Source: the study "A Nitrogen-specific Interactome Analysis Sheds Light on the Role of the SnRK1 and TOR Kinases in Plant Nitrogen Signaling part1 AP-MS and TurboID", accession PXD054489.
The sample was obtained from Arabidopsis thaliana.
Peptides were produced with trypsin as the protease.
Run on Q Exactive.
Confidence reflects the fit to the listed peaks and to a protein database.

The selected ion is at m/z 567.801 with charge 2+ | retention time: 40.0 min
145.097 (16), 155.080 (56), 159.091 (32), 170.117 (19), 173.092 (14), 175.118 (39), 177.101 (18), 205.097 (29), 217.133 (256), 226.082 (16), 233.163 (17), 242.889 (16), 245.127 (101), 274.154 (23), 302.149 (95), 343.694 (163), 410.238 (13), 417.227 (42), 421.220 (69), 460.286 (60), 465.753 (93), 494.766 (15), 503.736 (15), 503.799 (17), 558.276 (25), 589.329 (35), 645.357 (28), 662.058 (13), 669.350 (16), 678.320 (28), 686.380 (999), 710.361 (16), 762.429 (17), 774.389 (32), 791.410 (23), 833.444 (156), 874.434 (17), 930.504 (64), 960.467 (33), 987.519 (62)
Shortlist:
1) FGPFPESVVR: high
Elemental formula: C54H79N13O14
Theoretical neutral mass: 1133.5869 Da
Intensity explained: 82%
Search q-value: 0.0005
Neutral mass: 1133.587 Da
Residues the ladder does not order: S7-V9
Assignments:
155.080	GP internal
175.118	y1
177.101	a2
205.097	b2
217.133	PF-CO internal
245.127	PF internal
274.154	a3
302.149	b3
343.694	y6^2
417.227	y7^2
460.286	y4
465.753	y8^2
589.329	y5
669.350	y6-NH3
686.380	y6
833.444	y7
930.504	y8
987.519	y9